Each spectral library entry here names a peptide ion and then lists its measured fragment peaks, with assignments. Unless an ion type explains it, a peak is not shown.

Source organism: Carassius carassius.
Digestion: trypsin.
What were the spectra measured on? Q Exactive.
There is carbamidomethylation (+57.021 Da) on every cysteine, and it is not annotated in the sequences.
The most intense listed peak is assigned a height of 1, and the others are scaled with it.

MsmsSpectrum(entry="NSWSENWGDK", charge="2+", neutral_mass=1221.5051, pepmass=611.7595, mz=np.array([159.091, 174.087, 202.081, 262.139, 319.160, 388.164, 505.242, 619.286, 748.326, 835.352, 1021.430]), intensity=np.array([0.33, 0.14, 0.06, 0.05, 0.06, 0.05, 0.12, 0.13, 0.24, 1.00, 0.54]), annotation=["imm W", "a2+", "b2+", "y2+", "y3+", "b3+", "y4+", "y5+", "y6+", "y7+", "y8+"])
Confidence: 99%

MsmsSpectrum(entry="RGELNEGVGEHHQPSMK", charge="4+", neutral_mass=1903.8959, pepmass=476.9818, mz=np.array([278.153, 343.173, 428.263, 438.245, 456.259, 462.241, 553.274, 570.303, 573.271, 603.788, 659.305, 727.357, 739.335, 756.368, 762.347, 864.414, 1050.480, 1149.544]), intensity=np.array([0.14, 0.62, 0.10, 0.19, 0.41, 0.50, 0.19, 0.64, 0.21, 0.35, 0.18, 0.31, 0.62, 0.23, 0.07, 0.28, 1.00, 0.21]), annotation=["y2+", "b3+", "a4+", "b4-H2O+", "b4+", "y4+", "b5-NH3+", "b5+", "y5-NH3+", "y11++", "y12-H2O++", "y6+", "b7-NH3+", "b7+", "b14-NH3++", "y7+", "y9+", "y10+"])
Confidence: 99%

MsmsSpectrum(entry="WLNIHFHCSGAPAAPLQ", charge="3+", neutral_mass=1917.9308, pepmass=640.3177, mz=np.array([159.092, 240.134, 260.160, 272.175, 300.171, 357.213, 414.213, 617.782, 653.307, 664.355, 710.830, 811.430, 948.479, 1295.607, 1306.585, 1323.596, 1463.698, 1491.694, 1562.726]), intensity=np.array([0.05, 0.09, 0.08, 0.04, 0.02, 0.19, 0.04, 0.04, 0.03, 0.03, 0.08, 0.03, 0.05, 0.21, 0.09, 1.00, 0.11, 0.47, 0.33]), annotation=["imm W", "internal APA", "y2+", "a2+", "b2+", "y3+", "b3+", "b10-H2O++", "b11-H2O++", "b5+", "b12++", "b6+", "b7+", "a11+", "b11-NH3+", "b11+", "a13+", "b13+", "b14+"])
Confidence: 99%

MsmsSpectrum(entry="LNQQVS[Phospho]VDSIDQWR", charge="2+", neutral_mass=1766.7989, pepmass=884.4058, mz=np.array([159.092, 175.120, 228.134, 257.123, 356.191, 361.198, 489.256, 604.287, 717.365, 804.399, 919.423, 1087.498, 1185.500, 1186.593]), intensity=np.array([0.25, 0.05, 0.11, 0.06, 0.12, 0.11, 0.12, 0.31, 0.12, 0.31, 1.00, 0.74, 0.16, 0.62]), annotation=["imm W", "y1+", "b2+", "internal QQ", "b3+", "y2+", "y3+", "y4+", "y5+", "y6+", "y7+", "y9-H3PO4+", "y9+", "y10-H3PO4+"])
Confidence: 99%